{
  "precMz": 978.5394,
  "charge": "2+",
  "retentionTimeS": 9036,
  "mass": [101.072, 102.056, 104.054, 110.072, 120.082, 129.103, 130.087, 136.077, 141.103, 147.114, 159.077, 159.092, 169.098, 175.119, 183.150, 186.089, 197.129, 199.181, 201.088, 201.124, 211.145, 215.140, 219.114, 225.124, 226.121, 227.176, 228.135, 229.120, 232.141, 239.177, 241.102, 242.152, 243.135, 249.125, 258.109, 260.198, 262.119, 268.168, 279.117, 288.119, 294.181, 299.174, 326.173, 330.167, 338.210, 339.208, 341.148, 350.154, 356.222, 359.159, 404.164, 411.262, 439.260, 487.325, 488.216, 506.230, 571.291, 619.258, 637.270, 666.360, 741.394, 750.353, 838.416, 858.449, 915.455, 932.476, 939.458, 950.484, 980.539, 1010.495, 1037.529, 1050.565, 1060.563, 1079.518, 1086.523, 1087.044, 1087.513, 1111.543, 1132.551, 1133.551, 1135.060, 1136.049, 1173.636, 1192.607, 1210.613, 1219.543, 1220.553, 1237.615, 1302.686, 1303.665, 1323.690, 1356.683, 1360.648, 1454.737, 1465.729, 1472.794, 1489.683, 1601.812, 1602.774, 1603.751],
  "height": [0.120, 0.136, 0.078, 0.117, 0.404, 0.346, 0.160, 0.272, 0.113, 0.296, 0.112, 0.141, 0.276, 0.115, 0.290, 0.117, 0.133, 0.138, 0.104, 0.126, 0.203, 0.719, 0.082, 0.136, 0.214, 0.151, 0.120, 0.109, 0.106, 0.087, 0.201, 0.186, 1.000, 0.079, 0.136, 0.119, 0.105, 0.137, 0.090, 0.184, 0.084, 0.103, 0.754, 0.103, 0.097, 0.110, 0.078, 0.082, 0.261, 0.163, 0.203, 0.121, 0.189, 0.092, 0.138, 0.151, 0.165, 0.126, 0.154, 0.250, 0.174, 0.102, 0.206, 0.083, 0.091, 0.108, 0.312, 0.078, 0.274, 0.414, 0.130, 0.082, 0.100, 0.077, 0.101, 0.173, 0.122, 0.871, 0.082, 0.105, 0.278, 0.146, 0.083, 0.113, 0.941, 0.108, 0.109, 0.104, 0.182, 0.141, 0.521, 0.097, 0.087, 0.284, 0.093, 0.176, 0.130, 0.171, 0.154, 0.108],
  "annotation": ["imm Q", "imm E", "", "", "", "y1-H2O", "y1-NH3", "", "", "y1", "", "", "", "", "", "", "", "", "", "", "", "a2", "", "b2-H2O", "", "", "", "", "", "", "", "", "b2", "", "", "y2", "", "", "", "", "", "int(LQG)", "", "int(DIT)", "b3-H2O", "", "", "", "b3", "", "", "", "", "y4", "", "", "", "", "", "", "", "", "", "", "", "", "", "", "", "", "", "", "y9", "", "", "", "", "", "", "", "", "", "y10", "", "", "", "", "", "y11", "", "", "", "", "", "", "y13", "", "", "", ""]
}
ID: LELQGIELDDITELNIK
Estimated confidence: 0.99
Elemental formula: C86H146N20O31
Theoretical neutral mass: 1955.0463 Da
Precursor mass error: +9.2 ppm
Intensity explained: 22%
Bond coverage: 9 of 16
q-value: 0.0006
Source protein: Mitochondrial 54S ribosomal protein YmL8 (MRPL8, Q59RQ4)
Location: 148-164
Measured neutral mass: 1955.064 Da

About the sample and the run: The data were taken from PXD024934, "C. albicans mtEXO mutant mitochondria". Sample from Candida albicans. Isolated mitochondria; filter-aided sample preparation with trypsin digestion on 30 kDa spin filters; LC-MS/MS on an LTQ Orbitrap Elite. Conditions of this sample: material: isolated mitochondria; extract: FASP trypsin digest. The proteins underwent trypsin digestion. Spectra were acquired by HCD fragmentation; the instrument was LTQ Orbitrap Elite.